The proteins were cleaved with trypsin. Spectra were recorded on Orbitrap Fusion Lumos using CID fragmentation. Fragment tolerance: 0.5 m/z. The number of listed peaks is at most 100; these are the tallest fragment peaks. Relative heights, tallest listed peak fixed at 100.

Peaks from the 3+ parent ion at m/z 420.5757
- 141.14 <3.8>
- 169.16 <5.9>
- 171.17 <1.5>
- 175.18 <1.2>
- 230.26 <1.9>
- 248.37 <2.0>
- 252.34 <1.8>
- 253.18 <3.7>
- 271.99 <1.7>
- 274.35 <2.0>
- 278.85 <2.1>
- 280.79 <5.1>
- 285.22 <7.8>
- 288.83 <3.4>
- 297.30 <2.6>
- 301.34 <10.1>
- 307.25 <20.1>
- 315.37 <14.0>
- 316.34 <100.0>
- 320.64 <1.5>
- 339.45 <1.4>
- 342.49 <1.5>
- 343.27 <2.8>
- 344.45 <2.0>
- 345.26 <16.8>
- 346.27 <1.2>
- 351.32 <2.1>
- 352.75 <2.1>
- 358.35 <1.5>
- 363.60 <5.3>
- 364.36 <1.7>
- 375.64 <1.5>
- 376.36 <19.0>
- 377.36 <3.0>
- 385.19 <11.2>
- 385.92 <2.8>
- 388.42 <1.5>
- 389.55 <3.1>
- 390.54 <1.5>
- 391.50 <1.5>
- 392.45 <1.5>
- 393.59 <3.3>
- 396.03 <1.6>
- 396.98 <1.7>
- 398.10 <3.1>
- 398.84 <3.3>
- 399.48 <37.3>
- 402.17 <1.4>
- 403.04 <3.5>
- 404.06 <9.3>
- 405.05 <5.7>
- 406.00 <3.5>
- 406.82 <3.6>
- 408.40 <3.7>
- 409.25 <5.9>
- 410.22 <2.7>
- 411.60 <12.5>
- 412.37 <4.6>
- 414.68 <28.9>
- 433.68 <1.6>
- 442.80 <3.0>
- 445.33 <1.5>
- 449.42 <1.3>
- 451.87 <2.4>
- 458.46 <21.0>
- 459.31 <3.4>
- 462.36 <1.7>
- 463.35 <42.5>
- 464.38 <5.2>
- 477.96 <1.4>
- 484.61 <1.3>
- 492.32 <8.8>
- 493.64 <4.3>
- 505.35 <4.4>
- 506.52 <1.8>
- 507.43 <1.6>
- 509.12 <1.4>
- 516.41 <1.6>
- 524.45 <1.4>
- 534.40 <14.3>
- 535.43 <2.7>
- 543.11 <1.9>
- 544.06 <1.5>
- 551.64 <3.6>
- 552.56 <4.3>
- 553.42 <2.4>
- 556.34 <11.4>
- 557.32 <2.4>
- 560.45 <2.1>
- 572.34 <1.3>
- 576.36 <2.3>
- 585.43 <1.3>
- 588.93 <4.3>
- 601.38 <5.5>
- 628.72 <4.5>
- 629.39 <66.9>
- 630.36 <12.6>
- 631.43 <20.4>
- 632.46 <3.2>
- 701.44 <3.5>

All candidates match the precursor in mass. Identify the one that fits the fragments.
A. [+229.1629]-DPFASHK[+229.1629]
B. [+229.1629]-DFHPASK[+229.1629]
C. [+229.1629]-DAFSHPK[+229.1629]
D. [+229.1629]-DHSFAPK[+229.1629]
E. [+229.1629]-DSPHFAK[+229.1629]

Best fit: B
Matches among the b and y ions: 6 for A, 14 for B, 4 for C, 9 for D and 7 for E.

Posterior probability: 0.99
Assignments: y4-H2O²⁺ at 307.25 | b3²⁺ at 315.37 | y4²⁺ at 316.34 | b1 at 345.26 | y1 at 376.36 | y1 isotope at 377.36 | y5²⁺ at 385.19 | b5²⁺ at 399.48 | precursor-H2O³⁺ at 414.68 | b6²⁺ at 442.80 | y6²⁺ at 458.46 | y2 at 463.35 | b2 at 492.32 | y3 at 534.40 | y3 isotope at 535.43 | a3 at 601.38 | b3 at 629.39 | b3 isotope at 630.36 | y4 at 631.43 | y4 isotope at 632.46